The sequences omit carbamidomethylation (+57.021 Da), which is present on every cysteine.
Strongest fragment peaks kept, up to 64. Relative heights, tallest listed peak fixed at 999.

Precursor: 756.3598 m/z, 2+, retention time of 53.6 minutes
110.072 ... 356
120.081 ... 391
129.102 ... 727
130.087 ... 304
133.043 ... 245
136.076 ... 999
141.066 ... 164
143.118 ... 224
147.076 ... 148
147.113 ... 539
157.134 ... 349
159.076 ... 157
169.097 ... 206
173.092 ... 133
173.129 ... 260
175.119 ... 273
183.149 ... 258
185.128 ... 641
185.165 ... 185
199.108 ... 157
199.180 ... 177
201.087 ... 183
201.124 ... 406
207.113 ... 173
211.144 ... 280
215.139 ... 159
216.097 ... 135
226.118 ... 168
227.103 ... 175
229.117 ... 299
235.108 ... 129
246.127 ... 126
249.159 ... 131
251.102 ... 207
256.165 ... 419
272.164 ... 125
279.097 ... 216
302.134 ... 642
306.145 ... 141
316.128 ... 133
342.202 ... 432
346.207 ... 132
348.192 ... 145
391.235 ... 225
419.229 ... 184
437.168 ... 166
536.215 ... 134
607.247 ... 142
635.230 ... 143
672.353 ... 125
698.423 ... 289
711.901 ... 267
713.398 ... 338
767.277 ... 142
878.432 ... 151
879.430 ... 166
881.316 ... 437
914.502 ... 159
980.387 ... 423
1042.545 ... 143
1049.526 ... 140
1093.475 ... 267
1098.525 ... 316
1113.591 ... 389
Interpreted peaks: 129.102 [y1-H2O]; 130.087 [y1-NH3]; 133.043 [imm. C(cam)]; 136.076 [imm. Y]; 147.113 [y1]; 157.134 [a2]; 185.128 [b2]; 256.165 [b3]; 306.145 [internal AAY]; 348.192 [internal AYL]; 391.235 [a4]; 419.229 [b4]; 536.215 [y4]; 607.247 [y5]; 767.277 [y6]; 881.316 [y7]; 980.387 [y8]; 1093.475 [y9]
Top hit: LAAYLVNCACNDK (high, 90%)
PTMs: only the fixed ones
Monoisotopic mass: 1510.6908 Da
Error: +9.4 ppm
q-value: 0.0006
Order not shown by the fragments: L1-A2, C10-D12

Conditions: Organism: Giardia lamblia ATCC 50803. Conditions of this sample: material: trophozoite cells; medium: TYI-S-33; strain: WB-C6; genotype: parental, metronidazole sensitive. The enzyme used for digestion was trypsin. Mass spectrometer Q Exactive Plus, fragmentation HCD.